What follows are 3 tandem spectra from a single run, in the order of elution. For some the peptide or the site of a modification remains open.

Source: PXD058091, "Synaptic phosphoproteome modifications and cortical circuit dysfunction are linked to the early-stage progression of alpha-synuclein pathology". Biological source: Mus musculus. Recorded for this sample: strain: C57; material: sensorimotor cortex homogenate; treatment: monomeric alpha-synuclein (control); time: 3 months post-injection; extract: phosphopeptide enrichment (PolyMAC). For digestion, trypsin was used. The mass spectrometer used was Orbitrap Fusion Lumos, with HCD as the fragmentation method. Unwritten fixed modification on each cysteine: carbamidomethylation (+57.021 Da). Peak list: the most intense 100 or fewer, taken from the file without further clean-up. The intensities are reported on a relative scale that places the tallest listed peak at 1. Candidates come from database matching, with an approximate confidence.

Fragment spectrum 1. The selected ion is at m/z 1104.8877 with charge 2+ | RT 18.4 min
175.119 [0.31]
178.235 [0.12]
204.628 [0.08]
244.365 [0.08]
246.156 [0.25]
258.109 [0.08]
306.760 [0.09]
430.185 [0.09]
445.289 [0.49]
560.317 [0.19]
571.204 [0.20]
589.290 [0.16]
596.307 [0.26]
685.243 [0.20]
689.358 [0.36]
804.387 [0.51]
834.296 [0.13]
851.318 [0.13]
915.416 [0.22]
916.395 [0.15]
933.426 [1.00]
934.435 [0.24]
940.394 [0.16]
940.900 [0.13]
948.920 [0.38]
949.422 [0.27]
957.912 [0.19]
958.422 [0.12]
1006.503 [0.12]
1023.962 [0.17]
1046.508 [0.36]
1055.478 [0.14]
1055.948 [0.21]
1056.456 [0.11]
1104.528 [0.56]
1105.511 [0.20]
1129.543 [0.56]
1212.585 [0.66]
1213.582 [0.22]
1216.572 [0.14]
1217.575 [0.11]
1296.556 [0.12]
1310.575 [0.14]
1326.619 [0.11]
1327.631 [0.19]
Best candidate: ESS[+79.9663]DS[+79.9663]TNTT[+79.9663]IEDEDAKAR (confidence 0.10); or ES[+79.9663]S[+79.9663]DSTNTT[+79.9663]IEDEDAKAR (confidence 0.10); or ES[+79.9663]SDS[+79.9663]TNTT[+79.9663]IEDEDAKAR (confidence 0.10); or ESS[+79.9663]DST[+79.9663]NTT[+79.9663]IEDEDAKAR (confidence 0.10)
The doubt is over which residue is modified.
Peak annotations for the first candidate:
| m/z | ion |
|---|---|
| 175.119 | y1+ |
| 246.156 | y2+ |
| 445.289 | y4+ |
| 560.317 | y5+ |
| 689.358 | y6+ |
| 804.387 | y7+ |
| 933.426 | y8+ |
| 1046.508 | y9+ |
| 915.416 | y8-H2O+ |
| 916.395 | y8-NH3+ |
| 1129.543 | y10-H3PO4+ |
| 1310.575 | y11-H2O+ |
| 934.435 | y8+ isotope |

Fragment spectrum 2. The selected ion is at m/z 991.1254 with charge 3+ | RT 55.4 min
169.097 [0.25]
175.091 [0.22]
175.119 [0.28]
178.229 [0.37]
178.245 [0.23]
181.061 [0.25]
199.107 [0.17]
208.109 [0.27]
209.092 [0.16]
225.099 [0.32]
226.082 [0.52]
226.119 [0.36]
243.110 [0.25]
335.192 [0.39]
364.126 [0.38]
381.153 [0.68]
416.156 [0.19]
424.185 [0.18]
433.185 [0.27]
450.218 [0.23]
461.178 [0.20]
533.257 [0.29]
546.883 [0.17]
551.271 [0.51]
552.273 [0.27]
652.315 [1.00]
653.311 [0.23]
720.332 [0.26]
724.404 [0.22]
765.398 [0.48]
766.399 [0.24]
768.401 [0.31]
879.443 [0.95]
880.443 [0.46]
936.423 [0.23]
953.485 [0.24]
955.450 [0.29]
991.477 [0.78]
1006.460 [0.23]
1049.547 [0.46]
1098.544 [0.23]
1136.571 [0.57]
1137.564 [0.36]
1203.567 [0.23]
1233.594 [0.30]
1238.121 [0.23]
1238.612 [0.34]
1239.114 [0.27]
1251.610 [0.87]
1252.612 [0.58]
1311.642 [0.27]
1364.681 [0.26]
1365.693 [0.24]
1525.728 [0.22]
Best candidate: QNSS[+79.9663]PPSSLNKNNSAIDSGINLTTDTSK as its M+1 isotope (confidence 0.20); or QNSSPPS[+79.9663]SLNKNN[+0.9840]SAIDSGINLTTDTSK (confidence 0.15); or QNSSPPS[+79.9663]SLNKN[+0.9840]NSAIDSGINLTTDTSK (confidence 0.15); or QNSSPPS[+79.9663]SLN[+0.9840]KNNSAIDSGINLTTDTSK (confidence 0.15)
Peak annotations for the first candidate:
| m/z | ion |
|---|---|
| 335.192 | y3+ |
| 450.218 | y4+ |
| 551.271 | y5+ |
| 652.315 | y6+ |
| 765.398 | y7+ |
| 879.443 | y8+ |
| 1049.547 | y10+ |
| 1136.571 | y11+ |
| 1251.610 | y12+ |
| 1364.681 | y13+ |
| 243.110 | b2+ |
| 433.185 | y4-NH3+ |
| 533.257 | y5-H2O+ |
| 1233.594 | y12-H2O+ |
| 225.099 | b2-H2O+ |
| 226.082 | b2-NH3+ |
| 552.273 | y5+ isotope |
| 766.399 | y7+ isotope |
| 880.443 | y8+ isotope |
| 1252.612 | y12+ isotope |
| 1365.693 | y13+ isotope |

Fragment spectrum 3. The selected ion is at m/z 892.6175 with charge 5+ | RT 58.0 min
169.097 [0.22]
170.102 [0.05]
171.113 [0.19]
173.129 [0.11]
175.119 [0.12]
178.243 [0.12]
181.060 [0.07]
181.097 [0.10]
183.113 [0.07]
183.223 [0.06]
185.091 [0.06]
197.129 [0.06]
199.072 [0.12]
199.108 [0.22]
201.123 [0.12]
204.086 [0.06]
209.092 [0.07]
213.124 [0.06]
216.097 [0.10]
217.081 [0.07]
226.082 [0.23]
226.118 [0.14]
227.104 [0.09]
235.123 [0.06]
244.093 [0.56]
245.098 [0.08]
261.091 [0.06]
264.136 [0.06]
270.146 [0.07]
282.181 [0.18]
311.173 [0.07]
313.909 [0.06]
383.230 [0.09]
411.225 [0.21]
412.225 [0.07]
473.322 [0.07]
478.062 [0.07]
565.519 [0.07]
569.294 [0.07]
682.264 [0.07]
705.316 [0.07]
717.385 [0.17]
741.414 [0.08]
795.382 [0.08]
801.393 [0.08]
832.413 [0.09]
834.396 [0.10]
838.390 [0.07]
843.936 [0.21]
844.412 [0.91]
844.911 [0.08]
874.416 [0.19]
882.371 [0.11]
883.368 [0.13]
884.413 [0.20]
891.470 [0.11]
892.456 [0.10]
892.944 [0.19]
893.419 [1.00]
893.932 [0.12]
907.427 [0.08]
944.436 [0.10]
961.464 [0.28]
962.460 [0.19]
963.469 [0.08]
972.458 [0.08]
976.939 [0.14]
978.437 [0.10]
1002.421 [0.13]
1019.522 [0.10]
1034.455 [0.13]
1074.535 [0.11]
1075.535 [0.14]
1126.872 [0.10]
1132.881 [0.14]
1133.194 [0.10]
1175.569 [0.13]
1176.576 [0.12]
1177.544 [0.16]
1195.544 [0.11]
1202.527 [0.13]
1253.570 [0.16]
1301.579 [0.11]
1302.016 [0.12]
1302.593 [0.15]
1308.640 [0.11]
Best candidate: ENIPTPALEPQTTVIHNPDGNKESTES[+79.9663]SNTTIEDEDVKAR as its M+2 isotope (confidence 0.20); or ENIPTPALEPQTTVIHNPDGNKESTESS[+79.9663]NTTIEDEDVKAR as its M+2 isotope (confidence 0.15); or ENIPT[+79.9663]PALEPQTTVIHNPDGNKESTESSNTTIEDEDVKAR as its M+2 isotope (confidence 0.15); or ENIPTPALEPQTTVIHNPDGNKESTESSNT[+79.9663]TIEDEDVKAR as its M+2 isotope (confidence 0.10)
The doubt is over which residue is modified.
Peak annotations for the first candidate:
| m/z | ion |
|---|---|
| 175.119 | y1+ |
| 473.322 | y4+ |
| 717.385 | y6+ |
| 832.413 | y7+ |
| 961.464 | y8+ |
| 1074.535 | y9+ |
| 1175.569 | y10+ |
| 1195.544 | y21++ |
| 1301.579 | y23++ |
| 244.093 | b2+ |
| 944.436 | y8-NH3+ |
| 838.390 | y15-H3PO4++ |
| 226.082 | b2-H2O+ |
| 216.097 | a2+ |
| 270.146 | int TPA |
| 282.181 | int PAL |
| 383.230 | int TPAL |
| 411.225 | int PALE |
| 245.098 | b2+ isotope |
| 412.225 | int PALE isotope |
| 962.460 | y8+ isotope |
| 963.469 | y8+ 2nd isotope |
| 1075.535 | y9+ isotope |
| 1176.576 | y10+ isotope |